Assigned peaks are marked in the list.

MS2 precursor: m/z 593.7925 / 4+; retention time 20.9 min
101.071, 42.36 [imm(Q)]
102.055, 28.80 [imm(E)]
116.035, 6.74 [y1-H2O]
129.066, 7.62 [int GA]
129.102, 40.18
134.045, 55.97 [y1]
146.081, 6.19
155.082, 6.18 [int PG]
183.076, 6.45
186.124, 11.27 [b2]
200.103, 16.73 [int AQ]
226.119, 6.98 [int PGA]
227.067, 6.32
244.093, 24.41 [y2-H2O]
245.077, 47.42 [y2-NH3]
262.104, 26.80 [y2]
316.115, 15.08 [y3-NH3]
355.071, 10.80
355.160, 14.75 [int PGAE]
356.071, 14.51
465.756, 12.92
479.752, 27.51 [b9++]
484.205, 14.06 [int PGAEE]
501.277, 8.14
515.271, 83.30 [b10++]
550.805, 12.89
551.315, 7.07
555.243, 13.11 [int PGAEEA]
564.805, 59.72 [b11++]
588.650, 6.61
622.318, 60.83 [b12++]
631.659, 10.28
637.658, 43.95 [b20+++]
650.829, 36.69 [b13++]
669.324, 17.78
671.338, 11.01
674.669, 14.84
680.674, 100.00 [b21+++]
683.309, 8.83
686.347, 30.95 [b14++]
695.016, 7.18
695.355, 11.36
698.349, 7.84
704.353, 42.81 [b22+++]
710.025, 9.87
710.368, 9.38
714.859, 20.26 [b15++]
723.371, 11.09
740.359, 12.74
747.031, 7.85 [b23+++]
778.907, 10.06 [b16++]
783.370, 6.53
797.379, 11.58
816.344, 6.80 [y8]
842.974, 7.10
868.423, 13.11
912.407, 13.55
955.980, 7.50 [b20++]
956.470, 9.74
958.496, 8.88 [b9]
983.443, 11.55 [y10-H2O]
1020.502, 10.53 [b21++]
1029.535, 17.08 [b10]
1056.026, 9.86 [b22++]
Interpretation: KGESRSEALAVDGAGKPGAEEAQD (99%)
Mods: none
Chemical formula: C96H158N30O40
Precursor error: +6.6 ppm
Matched intensity: 74%
Bonds covered: 13 of 23
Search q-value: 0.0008
Source protein: Chromogranin-A (CHGA, P10645)
Location: 267-290
Taxon: Homo sapiens

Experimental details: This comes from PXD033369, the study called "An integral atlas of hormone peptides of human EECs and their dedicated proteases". The sample derives from Homo sapiens. Lysates: urea lysis, methanol/chloroform peptide extraction; supernatants acidified. Reduction/alkylation, Oasis HLB SPE. Nano-LC C18 (Poroshell 50 cm), 95 min gradient, Orbitrap Exploris 480 DDA, stepped HCD. Recorded for this sample: genotype: wild type. Protease: none. Data were collected on Orbitrap Exploris 480.